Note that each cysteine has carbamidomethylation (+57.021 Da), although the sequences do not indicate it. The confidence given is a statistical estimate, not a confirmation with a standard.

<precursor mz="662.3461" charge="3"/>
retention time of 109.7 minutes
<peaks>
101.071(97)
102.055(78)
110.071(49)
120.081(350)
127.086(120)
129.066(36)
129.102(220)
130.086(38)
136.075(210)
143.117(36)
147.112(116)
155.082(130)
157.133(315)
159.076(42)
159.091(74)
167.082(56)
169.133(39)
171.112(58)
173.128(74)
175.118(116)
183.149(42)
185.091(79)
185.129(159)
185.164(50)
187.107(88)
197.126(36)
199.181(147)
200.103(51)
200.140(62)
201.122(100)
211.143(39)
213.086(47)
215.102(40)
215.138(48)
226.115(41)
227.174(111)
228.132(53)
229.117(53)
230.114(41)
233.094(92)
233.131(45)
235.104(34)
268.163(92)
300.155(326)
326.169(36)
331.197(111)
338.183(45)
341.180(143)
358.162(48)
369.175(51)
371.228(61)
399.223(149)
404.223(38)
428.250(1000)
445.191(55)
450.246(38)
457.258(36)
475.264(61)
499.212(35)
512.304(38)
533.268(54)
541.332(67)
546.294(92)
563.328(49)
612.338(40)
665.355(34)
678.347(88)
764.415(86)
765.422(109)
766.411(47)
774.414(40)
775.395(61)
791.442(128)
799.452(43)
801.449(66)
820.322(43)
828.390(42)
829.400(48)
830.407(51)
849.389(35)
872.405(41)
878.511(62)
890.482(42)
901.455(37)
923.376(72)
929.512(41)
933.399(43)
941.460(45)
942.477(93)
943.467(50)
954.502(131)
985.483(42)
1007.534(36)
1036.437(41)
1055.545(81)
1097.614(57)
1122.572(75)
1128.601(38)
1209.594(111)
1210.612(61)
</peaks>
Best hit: AIDVIDETGAAQM(+15.99)LLPPSK 0.99
Modified residues: oxidation on M13
Elemental formula: C86H145N21O30S
Theoretical neutral mass: 1984.0187 Da
Precursor mass error: -1.1 ppm
Matched intensity: 36%
Backbone bonds with an ion: 12 of 18
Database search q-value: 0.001
Order not fixed by the main ion series: A1-I2, D6-T8, G9-A10, M13-L14, P17-S18
Matched peaks:
101.071: imm(Q)
102.055: imm(E)
129.102: y1-18
130.086: y1-17
147.112: y1
157.133: a2
185.129: b2
200.103: internal GAA
230.114: internal TGA
300.155: b3
331.197: y3
358.162: internal IDE
371.228: a4
399.223: b4
428.250: y4
512.304: b5
541.332: y5
801.449: y7
929.512: y8
985.483: b10
1128.601: y11

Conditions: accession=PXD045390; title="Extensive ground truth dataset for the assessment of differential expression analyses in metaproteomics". Cleavage enzyme: trypsin. Instrument: Orbitrap Exploris 480; fragmentation: HCD.